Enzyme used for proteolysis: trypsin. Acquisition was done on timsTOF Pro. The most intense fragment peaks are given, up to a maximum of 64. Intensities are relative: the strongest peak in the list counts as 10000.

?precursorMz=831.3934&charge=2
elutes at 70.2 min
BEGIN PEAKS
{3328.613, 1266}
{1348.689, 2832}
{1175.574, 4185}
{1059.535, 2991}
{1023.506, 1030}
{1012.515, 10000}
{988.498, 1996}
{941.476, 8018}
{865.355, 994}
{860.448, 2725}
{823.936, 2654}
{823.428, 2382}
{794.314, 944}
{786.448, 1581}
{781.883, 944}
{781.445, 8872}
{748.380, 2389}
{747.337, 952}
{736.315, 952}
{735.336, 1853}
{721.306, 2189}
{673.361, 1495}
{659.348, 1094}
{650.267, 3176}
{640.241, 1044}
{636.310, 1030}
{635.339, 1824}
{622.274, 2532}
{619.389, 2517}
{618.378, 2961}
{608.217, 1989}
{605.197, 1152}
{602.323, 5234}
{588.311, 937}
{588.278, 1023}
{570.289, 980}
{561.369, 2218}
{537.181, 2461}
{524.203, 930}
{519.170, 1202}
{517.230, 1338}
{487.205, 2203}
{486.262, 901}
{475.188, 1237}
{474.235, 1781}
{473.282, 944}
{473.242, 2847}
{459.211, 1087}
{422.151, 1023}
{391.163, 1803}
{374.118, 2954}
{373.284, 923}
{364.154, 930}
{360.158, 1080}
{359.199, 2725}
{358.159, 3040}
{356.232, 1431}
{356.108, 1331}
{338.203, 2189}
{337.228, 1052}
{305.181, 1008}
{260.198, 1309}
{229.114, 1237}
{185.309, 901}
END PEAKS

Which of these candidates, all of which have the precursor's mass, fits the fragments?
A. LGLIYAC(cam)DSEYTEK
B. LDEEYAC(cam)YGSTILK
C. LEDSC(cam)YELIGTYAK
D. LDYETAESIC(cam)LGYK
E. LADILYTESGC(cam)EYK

It is B, LDEEYAC(cam)YGSTILK. Counting the matched b and y ions gives 0 for A, 13 for B, 1 for C, 2 for D and 1 for E.

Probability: 99%
Interpreted peaks:
mz,ion
229.11,b2
260.20,y2
356.11,int DEE-H2O
358.16,b3
373.28,y3
374.12,int DEE
459.21,a4
487.21,b4
537.18,int DEEY
561.37,y5
618.38,y6
622.27,a5
650.27,b5
721.31,b6
781.45,y7
941.48,y8
1012.52,y9
1175.57,y10